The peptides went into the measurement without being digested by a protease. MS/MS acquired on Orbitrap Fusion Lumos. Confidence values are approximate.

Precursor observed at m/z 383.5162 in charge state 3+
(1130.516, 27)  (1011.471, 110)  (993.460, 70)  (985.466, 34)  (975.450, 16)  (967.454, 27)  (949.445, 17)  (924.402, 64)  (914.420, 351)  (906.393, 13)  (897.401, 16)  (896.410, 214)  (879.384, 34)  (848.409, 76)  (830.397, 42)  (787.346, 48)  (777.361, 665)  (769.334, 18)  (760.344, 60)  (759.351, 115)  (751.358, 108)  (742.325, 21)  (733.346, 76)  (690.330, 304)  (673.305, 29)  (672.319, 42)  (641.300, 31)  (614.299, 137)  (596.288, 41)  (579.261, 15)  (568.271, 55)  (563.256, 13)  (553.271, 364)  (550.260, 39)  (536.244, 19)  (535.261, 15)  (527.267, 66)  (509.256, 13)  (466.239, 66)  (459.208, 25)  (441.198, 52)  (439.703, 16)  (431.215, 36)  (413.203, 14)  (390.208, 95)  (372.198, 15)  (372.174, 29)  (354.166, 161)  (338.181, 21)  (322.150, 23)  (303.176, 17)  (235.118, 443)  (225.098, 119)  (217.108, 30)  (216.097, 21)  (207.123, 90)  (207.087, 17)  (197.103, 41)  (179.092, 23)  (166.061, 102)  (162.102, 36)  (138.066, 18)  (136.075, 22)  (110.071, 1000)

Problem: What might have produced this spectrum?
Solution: HPHSHSQRY
Estimated probability: 0.99

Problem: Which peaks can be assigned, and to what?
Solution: 110.07 -> imm H; 136.08 -> imm Y; 197.10 -> internal HS-28; 207.09 -> internal HS-18; 207.12 -> a2; 216.10 -> internal SQ; 217.11 -> b2-18; 225.10 -> internal HS; 235.12 -> b2; 322.15 -> internal PHS; 338.18 -> y2; 354.17 -> b3-18; 372.17 -> b3; 372.20 -> internal SQR; 431.22 -> a4; 441.20 -> b4-18; 459.21 -> b4; 466.24 -> y3; 509.26 -> internal HSQR; 535.26 -> y4-18; 536.24 -> y4-17; 553.27 -> y4; 672.32 -> y5-18; 673.31 -> y5-17; 690.33 -> y5; 759.35 -> y6-18; 777.36 -> y6; 896.41 -> y7-18; 897.40 -> y7-17; 914.42 -> y7; 949.45 -> b8-18; 967.45 -> b8; 993.46 -> y8-18; 1011.47 -> y8

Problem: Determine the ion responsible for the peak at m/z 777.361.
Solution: The ion y6 accounts for m/z 777.361: the last 6 residues (SHSQRY), charge 1+.